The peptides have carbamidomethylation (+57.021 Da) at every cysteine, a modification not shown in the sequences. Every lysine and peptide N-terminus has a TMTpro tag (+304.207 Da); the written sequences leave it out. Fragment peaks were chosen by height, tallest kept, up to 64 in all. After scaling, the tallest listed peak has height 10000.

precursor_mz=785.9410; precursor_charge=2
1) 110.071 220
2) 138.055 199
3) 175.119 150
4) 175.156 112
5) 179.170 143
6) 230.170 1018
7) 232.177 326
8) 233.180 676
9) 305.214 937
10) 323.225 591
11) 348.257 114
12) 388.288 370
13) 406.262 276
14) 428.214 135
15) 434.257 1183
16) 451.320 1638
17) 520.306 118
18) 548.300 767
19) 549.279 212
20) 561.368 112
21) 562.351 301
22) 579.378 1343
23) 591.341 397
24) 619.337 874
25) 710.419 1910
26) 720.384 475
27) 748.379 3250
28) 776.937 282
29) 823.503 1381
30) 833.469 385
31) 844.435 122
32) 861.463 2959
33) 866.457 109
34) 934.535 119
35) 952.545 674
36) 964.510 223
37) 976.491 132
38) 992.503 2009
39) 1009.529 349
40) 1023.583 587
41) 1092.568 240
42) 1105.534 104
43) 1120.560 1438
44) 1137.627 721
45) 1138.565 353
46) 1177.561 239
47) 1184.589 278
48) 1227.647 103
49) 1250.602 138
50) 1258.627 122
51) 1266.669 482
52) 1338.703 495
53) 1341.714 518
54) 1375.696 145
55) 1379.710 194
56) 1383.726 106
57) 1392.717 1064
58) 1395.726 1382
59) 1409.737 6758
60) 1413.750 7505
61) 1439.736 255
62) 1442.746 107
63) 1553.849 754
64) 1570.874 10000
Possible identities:
1) ENAELMQK (0.99)
PTMs: only the fixed ones
Calculated monoisotopic mass: 1569.8682 Da
Precursor mass error: -0.5 ppm
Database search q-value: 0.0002
Peak assignments:
305.21	whole tag
406.26	a1
428.21	internal NAEL
434.26	b1
451.32	y1
520.31	a2
548.30	b2
561.37	y2-H2O
562.35	y2-NH3
579.38	y2
591.34	a3
619.34	b3
710.42	y3
720.38	a4
748.38	b4
776.94	prec-H2O++
823.50	y4
833.47	a5
844.44	b5-NH3
861.46	b5
934.54	y5-H2O
952.55	y5
964.51	a6
992.50	b6
1023.58	y6
1092.57	a7
1120.56	b7
1137.63	y7
1570.87	prec

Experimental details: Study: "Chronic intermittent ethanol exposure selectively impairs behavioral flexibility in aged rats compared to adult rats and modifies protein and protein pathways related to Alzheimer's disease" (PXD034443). The material is from Rattus norvegicus. Experimental condition: material: hippocampus; time: aged (70 weeks old at start); tmt mix: ethanol gavage and water gavage rats; fraction: 21. Proteolysis: trypsin. MS used: Q Exactive HF.